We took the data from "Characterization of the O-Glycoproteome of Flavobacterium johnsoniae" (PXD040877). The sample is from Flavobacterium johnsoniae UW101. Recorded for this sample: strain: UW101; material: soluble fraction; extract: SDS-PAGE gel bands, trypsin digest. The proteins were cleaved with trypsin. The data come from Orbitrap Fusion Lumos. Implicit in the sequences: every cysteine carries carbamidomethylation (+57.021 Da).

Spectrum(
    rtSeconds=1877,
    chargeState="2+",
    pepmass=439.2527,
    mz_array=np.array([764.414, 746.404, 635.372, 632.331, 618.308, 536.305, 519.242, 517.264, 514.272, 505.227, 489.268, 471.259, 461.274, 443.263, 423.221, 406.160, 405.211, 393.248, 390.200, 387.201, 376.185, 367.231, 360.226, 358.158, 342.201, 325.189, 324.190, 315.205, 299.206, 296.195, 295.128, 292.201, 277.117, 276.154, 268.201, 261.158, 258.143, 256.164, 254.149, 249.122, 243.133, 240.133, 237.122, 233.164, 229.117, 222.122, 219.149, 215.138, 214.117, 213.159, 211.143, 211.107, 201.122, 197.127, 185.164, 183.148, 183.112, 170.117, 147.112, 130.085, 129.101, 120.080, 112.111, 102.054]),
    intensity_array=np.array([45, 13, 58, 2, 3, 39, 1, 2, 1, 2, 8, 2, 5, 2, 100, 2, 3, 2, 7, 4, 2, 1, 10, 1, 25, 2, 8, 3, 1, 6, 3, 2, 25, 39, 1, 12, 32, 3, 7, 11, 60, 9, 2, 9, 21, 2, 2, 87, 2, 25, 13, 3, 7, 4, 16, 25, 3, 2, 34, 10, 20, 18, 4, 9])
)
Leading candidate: IEVIFEK
Confidence in the match: 99%
Alternatives: none close
Calculated mass: 876.4957 Da; Matched intensity: 85%; Bonds covered: 6 of 6; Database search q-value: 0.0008; Species: Flavobacterium johnsoniae; Neutral mass: 876.491 Da; Order taken from the database: none
Peaks accounted for:
| m/z | ion |
|---|---|
| 102.054 | imm(E) |
| 120.080 | imm(F) |
| 129.101 | y1-H2O |
| 130.085 | y1-NH3 |
| 147.112 | y1 |
| 185.164 | internal VI-CO |
| 201.122 | internal EV-CO |
| 211.107 | internal EV-H2O |
| 213.159 | internal VI |
| 215.138 | a2 |
| 229.117 | internal EV |
| 233.164 | internal IF-CO |
| 243.133 | b2 |
| 249.122 | internal FE-CO |
| 258.143 | y2-H2O |
| 261.158 | internal IF |
| 276.154 | y2 |
| 277.117 | internal FE |
| 324.190 | b3-H2O |
| 342.201 | b3 |
| 360.226 | internal VIF |
| 390.200 | internal IFE |
| 405.211 | y3-H2O |
| 423.221 | y3 |
| 489.268 | internal EVIF |
| 536.305 | y4 |
| 635.372 | y5 |
| 746.404 | y6-H2O |
| 764.414 | y6 |